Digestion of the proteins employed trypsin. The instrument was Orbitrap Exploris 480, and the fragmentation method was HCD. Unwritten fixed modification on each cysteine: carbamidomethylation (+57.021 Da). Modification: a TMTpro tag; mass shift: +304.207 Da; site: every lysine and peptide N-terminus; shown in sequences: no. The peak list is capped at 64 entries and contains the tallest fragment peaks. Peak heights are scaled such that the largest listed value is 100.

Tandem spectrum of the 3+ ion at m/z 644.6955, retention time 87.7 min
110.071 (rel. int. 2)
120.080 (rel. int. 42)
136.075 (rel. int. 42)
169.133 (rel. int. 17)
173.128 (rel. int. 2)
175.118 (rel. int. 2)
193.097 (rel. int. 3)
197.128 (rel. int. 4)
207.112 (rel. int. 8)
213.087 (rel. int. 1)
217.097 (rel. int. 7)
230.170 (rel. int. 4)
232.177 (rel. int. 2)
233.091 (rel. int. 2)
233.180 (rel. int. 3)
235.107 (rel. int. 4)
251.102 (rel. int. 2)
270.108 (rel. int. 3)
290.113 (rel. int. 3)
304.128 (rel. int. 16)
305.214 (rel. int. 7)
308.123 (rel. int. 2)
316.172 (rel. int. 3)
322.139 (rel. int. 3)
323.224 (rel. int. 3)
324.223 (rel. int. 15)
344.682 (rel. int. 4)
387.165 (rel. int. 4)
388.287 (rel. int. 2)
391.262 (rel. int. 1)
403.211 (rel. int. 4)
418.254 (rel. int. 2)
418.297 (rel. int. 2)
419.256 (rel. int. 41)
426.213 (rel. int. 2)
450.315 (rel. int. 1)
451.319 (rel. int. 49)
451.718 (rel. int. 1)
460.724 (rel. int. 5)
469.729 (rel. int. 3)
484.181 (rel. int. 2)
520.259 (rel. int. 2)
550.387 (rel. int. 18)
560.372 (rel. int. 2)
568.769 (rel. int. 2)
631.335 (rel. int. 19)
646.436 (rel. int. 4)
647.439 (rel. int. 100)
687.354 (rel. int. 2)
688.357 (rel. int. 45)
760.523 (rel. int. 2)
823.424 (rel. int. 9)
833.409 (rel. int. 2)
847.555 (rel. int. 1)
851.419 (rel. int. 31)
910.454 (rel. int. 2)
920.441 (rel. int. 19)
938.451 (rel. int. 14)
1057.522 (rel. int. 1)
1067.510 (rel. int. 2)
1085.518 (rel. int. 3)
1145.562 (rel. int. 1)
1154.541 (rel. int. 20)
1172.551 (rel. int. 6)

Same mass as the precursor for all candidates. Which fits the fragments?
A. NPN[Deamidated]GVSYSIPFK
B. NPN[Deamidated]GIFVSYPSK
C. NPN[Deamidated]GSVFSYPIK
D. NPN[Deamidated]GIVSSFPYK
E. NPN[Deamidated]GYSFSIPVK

Option: E; peptide: NPN[Deamidated]GYSFSIPVK.

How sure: probable
Matched peaks: 120.080 is imm. F, 136.075 is imm. Y, 169.133 is internal-PV-CO, 197.128 is internal-PV, 207.112 is internal-SF-CO, 213.087 is internal-PN[Deamidated], 217.097 is internal-SF-H2O, 233.091 is internal-YS-H2O, 235.107 is internal-SF, 251.102 is internal-YS, 270.108 is internal-PN[Deamidated]G, 290.113 is internal-GYS-H2O, 304.128 is internal-SFS-H2O, 305.214 is cleaved tag, 308.123 is internal-GYS, 322.139 is internal-SFS, 324.223 is y3++, 391.262 is a1, 419.256 is b1, 451.319 is y1, 550.387 is y2, 631.335 is b3, 647.439 is y3, 688.357 is b4, 760.523 is y4, 823.424 is a5, 833.409 is b5-H2O, 847.555 is y5, 851.419 is b5, 910.454 is a6, 920.441 is b6-H2O, 938.451 is b6, 1057.522 is a7, 1067.510 is b7-H2O, 1085.518 is b7, 1154.541 is b8-H2O, 1172.551 is b8